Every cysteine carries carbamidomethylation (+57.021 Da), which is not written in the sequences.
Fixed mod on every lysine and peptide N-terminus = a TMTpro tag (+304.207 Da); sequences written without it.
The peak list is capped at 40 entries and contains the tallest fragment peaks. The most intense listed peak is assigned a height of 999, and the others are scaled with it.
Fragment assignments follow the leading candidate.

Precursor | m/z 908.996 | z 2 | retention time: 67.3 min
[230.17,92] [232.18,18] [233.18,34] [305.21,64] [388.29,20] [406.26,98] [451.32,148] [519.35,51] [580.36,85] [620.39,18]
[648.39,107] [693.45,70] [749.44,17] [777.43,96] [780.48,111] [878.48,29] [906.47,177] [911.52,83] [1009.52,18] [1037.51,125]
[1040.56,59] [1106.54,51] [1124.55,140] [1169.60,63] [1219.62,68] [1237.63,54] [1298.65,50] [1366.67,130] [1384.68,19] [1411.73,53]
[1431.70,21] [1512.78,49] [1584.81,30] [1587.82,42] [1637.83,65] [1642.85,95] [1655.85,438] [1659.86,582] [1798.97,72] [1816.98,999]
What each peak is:
451.32,y1 +K
580.36,y2 +E
693.45,y3 +L
780.48,y4 +S
911.52,y5 +M
1040.56,y6 +E
1169.60,y7 +E
1298.65,y8 +E
1411.73,y9 +L
406.26,b1 +T
519.35,b2 +L
648.39,b3 +E
777.43,b4 +E
906.47,b5 +E
1037.51,b6 +M
1124.55,b7 +S
1237.63,b8 +L
1366.67,b9 +E
1106.54,b7-H2O
1219.62,b8-H2O
620.39,a3
749.44,a4
878.48,a5
1009.52,a6
1816.98,parent
305.21,tag ion
Shortlist:
- TLEEEMSLEK: 99%
PTMs: only the fixed ones | Molecular formula: C66[13C]14H135N13[15N]4O27S | Calculated mass: 1815.9785 Da | Share of listed intensity explained: 65% | Backbone bonds with an ion: 9 of 9 | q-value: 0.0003 | Taxon: Rattus norvegicus

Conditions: This one is from Rattus norvegicus. Conditions of this sample: material: hippocampus; time: young adult (8 weeks old at start); tmt mix: ethanol gavage and water gavage rats; fraction: 15. The digest was prepared with trypsin. Measurements were performed with Q Exactive HF as the instrument.